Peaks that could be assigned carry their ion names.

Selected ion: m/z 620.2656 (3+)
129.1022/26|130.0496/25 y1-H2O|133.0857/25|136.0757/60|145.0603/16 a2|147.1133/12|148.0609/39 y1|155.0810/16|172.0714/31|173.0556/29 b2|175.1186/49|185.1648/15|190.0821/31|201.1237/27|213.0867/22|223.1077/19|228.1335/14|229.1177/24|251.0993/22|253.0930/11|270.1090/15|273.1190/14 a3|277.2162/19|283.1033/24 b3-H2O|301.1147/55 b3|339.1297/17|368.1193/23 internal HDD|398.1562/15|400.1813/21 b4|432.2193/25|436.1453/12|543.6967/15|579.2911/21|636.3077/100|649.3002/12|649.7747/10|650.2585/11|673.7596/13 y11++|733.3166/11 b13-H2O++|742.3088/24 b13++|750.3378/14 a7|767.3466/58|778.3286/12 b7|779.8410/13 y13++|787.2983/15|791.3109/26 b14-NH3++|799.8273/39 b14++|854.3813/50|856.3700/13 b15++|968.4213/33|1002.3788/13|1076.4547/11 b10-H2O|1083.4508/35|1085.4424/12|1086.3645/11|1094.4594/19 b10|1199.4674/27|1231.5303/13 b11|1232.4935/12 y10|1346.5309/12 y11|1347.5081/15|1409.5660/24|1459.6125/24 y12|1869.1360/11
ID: DGQVINETSQHHDDLE + a sodium ion in place of a proton (+21.982 Da) (site open)
P(correct): 90%
From protein: Vimentin (Vim, P31000)

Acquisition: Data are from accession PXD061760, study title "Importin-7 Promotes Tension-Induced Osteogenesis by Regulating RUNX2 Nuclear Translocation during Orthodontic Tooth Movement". The sample was prepared from Rattus norvegicus. Sample details: material: bone marrow mesenchymal stem cells (lysate); pull-down: anti-IPO7 antibody; extract: immunoprecipitate. Digestion of the proteins employed trypsin. Source instrument: Q Exactive. Peaks come from MaxQuant's processed lists, in which most multiply charged fragments are given as 1+.